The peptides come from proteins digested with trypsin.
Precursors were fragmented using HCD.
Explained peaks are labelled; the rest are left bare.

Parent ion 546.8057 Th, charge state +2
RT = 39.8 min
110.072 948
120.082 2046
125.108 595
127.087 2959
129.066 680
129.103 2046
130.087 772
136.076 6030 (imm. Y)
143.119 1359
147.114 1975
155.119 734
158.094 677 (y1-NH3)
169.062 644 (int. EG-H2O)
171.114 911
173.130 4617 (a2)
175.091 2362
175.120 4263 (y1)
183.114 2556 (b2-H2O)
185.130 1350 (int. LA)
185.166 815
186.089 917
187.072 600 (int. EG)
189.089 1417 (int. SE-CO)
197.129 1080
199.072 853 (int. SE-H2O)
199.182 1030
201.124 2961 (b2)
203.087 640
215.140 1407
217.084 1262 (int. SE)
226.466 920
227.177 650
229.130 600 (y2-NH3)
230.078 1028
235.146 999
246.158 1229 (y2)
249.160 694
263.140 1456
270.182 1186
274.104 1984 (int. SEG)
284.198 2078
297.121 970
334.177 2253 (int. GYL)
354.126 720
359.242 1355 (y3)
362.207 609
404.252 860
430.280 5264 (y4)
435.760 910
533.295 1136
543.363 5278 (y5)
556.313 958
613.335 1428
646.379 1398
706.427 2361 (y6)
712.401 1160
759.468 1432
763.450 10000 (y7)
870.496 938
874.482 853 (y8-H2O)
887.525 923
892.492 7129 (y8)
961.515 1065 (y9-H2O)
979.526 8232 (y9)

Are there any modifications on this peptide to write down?
No reportable modification.

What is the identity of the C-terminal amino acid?
Arginine (R).

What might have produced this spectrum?
LSEGYLALAR
Estimated probability: 99%
Could also be: nothing close